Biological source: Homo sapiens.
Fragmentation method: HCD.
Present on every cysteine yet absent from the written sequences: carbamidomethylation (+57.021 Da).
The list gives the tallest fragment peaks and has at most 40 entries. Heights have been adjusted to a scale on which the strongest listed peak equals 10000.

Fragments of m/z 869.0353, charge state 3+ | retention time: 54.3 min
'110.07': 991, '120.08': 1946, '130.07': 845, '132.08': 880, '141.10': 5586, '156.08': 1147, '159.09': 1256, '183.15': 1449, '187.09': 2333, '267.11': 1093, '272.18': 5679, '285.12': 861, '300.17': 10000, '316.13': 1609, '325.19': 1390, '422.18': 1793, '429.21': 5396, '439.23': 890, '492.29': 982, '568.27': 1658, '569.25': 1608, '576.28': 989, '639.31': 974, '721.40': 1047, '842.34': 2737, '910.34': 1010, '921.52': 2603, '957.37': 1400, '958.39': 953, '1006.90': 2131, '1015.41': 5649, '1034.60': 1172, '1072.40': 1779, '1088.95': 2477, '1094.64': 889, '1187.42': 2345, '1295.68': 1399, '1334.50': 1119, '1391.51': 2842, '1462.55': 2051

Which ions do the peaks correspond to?
- y(1), 156.08
- y(2), 285.12
- y(3), 422.18
- y(4), 569.25
- y(7), 842.34
- y(8), 957.37
- y(9), 1072.40
- y(10), 1187.42
- y(11), 1334.50
- y(12), 1391.51
- y(13), 1462.55
- y(16)²⁺, 910.34
- y(18)²⁺, 1015.41
- y(19)²⁺, 1088.95
- b(2), 300.17
- b(3), 429.21
- b(4), 576.28
- y(2)-H2O, 267.11
- y(18)-NH3²⁺, 1006.90
- a(2), 272.18
- int WE, 316.13
- int PIN, 325.19
- int PINN, 439.23
- int PINNE, 568.27
- int PINNEA, 639.31
- imm(H), 110.07
- imm(F), 120.08
- imm(W), 159.09

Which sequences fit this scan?
LWEFPINNEAGFDDDGSEFHEH
ID confidence: 99%
Looks chimeric with: VSGSINM(ox)LSLTQGLFR (2+), giving y(4) 492.29, y(6) 721.40, y(8) 921.52, y(9) 1034.60, y(11) 1295.68